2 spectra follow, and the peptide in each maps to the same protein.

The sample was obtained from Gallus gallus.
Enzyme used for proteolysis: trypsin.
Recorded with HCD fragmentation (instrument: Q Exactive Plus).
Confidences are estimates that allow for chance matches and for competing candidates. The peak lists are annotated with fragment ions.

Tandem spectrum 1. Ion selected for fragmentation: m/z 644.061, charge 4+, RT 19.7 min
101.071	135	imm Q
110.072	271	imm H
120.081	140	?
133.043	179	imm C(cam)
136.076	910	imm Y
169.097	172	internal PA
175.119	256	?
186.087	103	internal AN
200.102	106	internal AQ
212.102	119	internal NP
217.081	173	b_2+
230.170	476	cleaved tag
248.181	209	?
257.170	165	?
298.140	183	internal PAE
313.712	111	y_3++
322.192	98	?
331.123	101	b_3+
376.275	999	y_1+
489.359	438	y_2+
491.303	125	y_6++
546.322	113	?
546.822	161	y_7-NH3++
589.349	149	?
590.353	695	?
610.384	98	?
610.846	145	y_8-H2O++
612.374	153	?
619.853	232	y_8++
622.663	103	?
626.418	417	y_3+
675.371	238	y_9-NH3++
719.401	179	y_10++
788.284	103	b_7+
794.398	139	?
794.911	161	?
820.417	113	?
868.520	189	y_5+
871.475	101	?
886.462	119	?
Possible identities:
1. TDNPAEC[+57.0215]YANAQEQLNQHIK[+229.1629] (0.99)

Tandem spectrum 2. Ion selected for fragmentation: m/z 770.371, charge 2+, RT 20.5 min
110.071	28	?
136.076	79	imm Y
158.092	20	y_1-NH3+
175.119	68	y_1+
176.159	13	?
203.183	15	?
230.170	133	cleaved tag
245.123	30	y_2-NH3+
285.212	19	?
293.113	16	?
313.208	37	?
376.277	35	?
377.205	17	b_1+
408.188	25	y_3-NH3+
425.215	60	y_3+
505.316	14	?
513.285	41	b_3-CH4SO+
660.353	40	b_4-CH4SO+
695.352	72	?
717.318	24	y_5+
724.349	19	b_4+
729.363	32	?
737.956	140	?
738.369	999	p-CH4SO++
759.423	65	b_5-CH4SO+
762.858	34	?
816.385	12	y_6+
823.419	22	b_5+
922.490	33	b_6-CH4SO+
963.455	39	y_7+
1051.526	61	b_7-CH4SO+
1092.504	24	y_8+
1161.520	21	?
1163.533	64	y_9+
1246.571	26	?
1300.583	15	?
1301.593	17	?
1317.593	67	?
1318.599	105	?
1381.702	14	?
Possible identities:
1. [+229.1629]-M[+15.9949]AEFVYEYSR (0.99)

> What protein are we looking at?
Albumin (ALB, P19121).

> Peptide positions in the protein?
MAEFVYEYSR (355-364), TDNPAECYANAQEQLNQHIK (391-410).

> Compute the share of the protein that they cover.
30 of 615 residues (5%).